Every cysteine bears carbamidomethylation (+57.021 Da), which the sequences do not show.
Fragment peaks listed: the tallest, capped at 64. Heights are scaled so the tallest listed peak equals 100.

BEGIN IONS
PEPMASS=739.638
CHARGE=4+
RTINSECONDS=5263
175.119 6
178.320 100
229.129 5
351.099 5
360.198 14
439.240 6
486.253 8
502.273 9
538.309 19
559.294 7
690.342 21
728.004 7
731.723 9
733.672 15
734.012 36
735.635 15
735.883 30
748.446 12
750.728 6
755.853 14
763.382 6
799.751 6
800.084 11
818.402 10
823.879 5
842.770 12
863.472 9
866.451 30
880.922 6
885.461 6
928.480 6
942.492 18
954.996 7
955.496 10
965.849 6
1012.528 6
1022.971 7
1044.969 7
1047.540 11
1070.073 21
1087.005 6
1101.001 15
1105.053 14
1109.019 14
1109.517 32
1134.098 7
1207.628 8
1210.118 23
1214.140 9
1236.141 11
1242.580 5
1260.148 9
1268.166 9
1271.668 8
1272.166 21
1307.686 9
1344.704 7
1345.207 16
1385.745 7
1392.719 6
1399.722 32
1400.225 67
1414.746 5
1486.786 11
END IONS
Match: NHAVVLPDANREHTLNALVGAGFGAAGQR - 99%
Modified residues: none; Chemical formula: C127H203N43O39; Theoretical neutral mass: 2954.5223 Da; Matched intensity: 54%; Bonds covered: 17 of 28; Measured neutral mass: 2954.523 Da; Residues the ladder does not order: A3-V4, L6-P7, A9-N10, R11-H13, L15-G20, G27-Q28
Fragment ions:
y(1) 175.119
y(3) 360.198
c(4) 439.240
z(5) 486.253
y(5) 502.273
c(5) 538.309
y(6) 559.294
z(7) 690.342
b(21)³⁺ 731.723
c(13)²⁺ 735.883
c(7) 748.446
b(22)³⁺ 750.728
y(8) 763.382
b(23)³⁺ 799.751
b(23)³⁺ isotope 800.084
z(9) 818.402
c(8) 863.472
z(28)³⁺ 942.492
z(19)²⁺ 954.996
z(19)²⁺ isotope 955.496
z(21)²⁺ 1047.540
c(20)²⁺ 1070.073
z(22)²⁺ 1105.053
c(22)²⁺ 1134.098
c(23)²⁺ 1207.628
z(24)²⁺ 1210.118
c(24)²⁺ 1236.141
c(25)²⁺ 1271.668
c(25)²⁺ isotope 1272.166
z(27)²⁺ 1344.704
z(27)²⁺ isotope 1345.207
z(15) 1385.745
c(28)²⁺ 1399.722
c(28)²⁺ isotope 1400.225
z(16) 1486.786

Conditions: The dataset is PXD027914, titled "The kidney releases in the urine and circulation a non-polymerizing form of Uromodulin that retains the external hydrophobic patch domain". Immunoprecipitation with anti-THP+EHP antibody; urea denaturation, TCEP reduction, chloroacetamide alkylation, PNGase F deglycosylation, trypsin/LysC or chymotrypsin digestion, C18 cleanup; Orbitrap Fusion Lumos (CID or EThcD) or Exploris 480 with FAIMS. Conditions of this sample: organism: Homo sapiens; method: Orbitrap Fusion Lumos, trypsin digest, EThcD. The enzyme used for digestion was trypsin. The data were collected using EThcD fragmentation.